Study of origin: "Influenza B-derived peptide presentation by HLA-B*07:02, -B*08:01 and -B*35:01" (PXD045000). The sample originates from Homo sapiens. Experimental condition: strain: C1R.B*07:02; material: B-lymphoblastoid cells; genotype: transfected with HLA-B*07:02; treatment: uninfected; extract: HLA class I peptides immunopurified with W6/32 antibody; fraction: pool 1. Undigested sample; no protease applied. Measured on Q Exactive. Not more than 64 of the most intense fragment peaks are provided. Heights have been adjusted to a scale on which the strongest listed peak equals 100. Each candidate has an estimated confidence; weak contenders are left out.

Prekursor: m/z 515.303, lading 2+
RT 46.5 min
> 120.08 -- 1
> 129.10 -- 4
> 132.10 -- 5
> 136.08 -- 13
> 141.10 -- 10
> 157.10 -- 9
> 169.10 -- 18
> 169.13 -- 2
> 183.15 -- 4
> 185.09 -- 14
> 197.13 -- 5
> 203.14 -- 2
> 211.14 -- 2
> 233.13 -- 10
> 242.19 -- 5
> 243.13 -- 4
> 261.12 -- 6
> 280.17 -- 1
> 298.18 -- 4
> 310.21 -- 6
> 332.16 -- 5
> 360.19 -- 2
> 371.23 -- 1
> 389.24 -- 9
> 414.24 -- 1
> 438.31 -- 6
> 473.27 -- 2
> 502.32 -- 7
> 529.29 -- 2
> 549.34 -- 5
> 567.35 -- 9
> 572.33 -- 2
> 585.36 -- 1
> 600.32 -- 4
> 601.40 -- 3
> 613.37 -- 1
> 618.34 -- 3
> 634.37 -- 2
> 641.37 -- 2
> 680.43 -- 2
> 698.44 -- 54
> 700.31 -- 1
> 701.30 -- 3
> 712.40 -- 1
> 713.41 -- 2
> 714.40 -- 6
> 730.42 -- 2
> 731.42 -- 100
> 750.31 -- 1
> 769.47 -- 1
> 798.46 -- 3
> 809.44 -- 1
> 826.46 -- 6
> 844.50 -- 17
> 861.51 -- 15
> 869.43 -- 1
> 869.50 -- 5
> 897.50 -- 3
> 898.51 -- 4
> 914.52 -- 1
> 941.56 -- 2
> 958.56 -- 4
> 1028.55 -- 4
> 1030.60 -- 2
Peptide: APYPVIKEL, probability 0.99
PTMs: none
Formula: C50H80N10O13
Backbone bonds with an ion: 7 of 8
Protein's organism: Homo sapiens
Observed mass: 1028.591 Da
Order not fixed by the main ion series: K7-E8
Peak annotations: 132.10 is y1, 136.08 is imm. Y, 141.10 is a2, 169.10 is b2, 243.13 is y2-H2O, 310.21 is int. PVI, 332.16 is b3, 360.19 is int. YPV, 371.23 is y3-H2O, 389.24 is y3, 438.31 is int. PVIK, 473.27 is int. YPVI, 502.32 is y4, 567.35 is int. PVIKE, 601.40 is y5, 613.37 is a6, 641.37 is b6, 680.43 is y6-H2O, 698.44 is y6, 861.51 is y7, 958.56 is y8